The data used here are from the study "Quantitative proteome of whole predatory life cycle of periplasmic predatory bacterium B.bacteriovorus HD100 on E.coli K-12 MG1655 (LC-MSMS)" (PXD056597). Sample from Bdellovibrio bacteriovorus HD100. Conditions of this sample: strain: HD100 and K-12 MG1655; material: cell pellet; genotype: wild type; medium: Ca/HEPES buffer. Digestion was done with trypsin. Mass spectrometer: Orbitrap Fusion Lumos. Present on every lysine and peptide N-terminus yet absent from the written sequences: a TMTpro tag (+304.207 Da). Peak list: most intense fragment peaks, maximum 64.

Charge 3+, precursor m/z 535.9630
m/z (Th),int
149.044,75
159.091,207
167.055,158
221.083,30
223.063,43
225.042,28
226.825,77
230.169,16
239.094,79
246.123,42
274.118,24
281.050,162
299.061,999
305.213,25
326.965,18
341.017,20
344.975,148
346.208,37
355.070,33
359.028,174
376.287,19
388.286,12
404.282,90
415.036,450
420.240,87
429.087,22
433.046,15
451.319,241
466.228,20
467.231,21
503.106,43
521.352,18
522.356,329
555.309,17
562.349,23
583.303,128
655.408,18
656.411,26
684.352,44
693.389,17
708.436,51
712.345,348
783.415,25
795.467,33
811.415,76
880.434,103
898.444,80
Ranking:
  DYEVSWAK, near certain, 99%
Mods: only the fixed ones | Monoisotopic mass: 1604.8696 Da | Bond coverage: 7 of 7 | Protein match: Conserved Two-component response regulator (Bd3451, Q6MHT7) | Location: 24-31 | Protein's organism: Bdellovibrio bacteriovorus
Assignments: immonium W = 159.091, tag ion = 305.213, y3-NH3++ = 346.208, b1 = 420.240, y1 = 451.319, y2 = 522.356, a2 = 555.309, b2 = 583.303, a3 = 684.352, y3 = 708.436, b3 = 712.345, a4 = 783.415, y4 = 795.467, b4 = 811.415, b5-H2O = 880.434, b5 = 898.444